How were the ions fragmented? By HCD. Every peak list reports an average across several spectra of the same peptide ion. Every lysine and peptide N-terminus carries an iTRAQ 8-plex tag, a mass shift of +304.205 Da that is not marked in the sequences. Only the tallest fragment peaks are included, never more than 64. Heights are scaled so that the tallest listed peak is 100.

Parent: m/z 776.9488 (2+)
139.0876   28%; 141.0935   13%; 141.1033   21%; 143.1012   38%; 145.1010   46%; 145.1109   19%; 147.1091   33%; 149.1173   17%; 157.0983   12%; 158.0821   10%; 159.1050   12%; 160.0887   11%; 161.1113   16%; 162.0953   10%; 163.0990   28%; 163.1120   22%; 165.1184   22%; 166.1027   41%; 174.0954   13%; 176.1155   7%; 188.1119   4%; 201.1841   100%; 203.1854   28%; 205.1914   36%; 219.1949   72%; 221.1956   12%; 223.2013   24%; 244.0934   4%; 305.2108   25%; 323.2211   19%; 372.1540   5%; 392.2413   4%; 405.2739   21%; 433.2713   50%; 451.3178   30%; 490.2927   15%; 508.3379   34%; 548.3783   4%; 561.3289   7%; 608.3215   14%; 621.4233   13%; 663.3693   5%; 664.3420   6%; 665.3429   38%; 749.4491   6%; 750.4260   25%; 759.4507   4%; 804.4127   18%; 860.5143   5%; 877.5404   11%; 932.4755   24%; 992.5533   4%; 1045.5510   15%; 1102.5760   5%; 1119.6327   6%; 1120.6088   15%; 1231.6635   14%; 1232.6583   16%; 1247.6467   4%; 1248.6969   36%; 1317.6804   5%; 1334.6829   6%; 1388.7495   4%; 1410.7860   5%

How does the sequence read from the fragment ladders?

The neutral mass of the precursor (m/z 776.9488, 2+) is 1551.883 Da.

From the C-terminus, the y series, with water plus one proton (19.018) as its origin:
y1 451.3178: +432.3000 = K(+304.21)
y2 508.3379: +57.0201 = G
y3 621.4233: +113.0854 = L/I
y5 877.5404: +256.1171 = perhaps Q + Q
The whole peptide (MH+) lies 675.35 above the last y ion, matching a gap of unknown composition

b-ion series, N-terminus onward, starting at 1.007 (a proton):
b1 433.2713: +432.2640 = Q with the terminal +304.21
b2 490.2927: +57.0214 = G
b3 561.3289: +71.0362 = A
b5 804.4127: +243.0838 = a gap that fits D + Q, or E + N, or G + W (order open)
b6 932.4755: +128.0628 = Q
b7 1045.5510: +113.0755 = L/I
b8 1102.5760: +57.0250 = G
Final b -> MH+ less water: 432.30 = K(+304.21)

b 561.3289 plus y 877.5404 differs from the neutral mass plus two protons by 115.03 = D
b 804.4127 plus y 877.5404 differs from the neutral mass plus two protons by 128.06 = Q

Answer: the peptide is QGADQQLGK, with calculated mass 1551.883 Da. The steps do not tell L from I, so the letters chosen there are not shown by the ladders.

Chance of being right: 99%
Ions assigned: {"internal-GAD": 244.0934, "intact tag": 305.2108, "internal-DQQ": 372.1540, "a1": 405.2739, "b1": 433.2713, "y1": 451.3178, "b2": 490.2927, "y2": 508.3379, "b3": 561.3289, "y3": 621.4233, "b5": 804.4127, "y5-NH3": 860.5143, "y5": 877.5404, "b6": 932.4755, "b7": 1045.5510, "b8": 1102.5760}